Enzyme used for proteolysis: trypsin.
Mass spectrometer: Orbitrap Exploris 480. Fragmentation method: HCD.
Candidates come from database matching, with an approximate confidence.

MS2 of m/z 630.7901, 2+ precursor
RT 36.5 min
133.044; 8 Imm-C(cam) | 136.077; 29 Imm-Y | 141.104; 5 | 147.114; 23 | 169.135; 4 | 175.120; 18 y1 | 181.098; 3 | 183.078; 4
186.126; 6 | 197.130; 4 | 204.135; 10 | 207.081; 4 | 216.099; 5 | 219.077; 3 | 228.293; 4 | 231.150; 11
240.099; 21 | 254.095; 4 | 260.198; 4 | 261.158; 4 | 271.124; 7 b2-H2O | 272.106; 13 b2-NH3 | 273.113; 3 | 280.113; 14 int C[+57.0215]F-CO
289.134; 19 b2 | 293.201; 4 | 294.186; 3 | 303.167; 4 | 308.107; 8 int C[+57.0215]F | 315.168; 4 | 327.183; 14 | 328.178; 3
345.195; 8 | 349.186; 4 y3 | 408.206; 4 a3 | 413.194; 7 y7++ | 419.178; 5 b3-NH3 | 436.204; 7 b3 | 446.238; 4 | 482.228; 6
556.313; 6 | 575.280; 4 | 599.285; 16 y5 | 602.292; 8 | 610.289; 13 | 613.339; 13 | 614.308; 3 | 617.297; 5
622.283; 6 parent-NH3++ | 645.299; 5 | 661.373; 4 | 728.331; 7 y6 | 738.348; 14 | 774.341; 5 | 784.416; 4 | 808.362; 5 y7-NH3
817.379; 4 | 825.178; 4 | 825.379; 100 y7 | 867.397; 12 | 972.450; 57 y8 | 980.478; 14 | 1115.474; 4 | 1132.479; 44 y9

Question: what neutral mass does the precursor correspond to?
With 1.00728 as the proton mass, (m/z − 1.00728) × 2 = 1259.566 Da.

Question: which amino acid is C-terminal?
Residue: arginine (R).

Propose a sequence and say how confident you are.
KC[+57.0215]FPESYSSR
P(correct): 0.99
Could also be: none

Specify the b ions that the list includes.
b2 and b3.